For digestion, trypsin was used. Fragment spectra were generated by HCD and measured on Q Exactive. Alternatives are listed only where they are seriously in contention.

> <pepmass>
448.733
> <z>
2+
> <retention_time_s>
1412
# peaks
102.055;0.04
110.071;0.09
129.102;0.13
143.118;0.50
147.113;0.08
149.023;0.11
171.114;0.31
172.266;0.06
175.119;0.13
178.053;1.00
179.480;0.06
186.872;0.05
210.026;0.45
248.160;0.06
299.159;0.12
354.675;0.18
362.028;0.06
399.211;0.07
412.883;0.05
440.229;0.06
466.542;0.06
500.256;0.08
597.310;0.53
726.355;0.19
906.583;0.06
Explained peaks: 102.055 immonium E, 110.071 immonium H, 143.118 a2, 171.114 b2, 175.119 y1, 299.159 y5 2+, 354.675 y6-H2O 2+, 399.211 y3, 500.256 y4, 597.310 y5, 726.355 y6
Proposed peptide: AVEPTSHR 0.98
Modifications: none; Theoretical neutral mass: 895.4512 Da; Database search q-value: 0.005; Precursor neutral mass: 895.451 Da; Residues the ladder does not order: A1-V2, S6-H7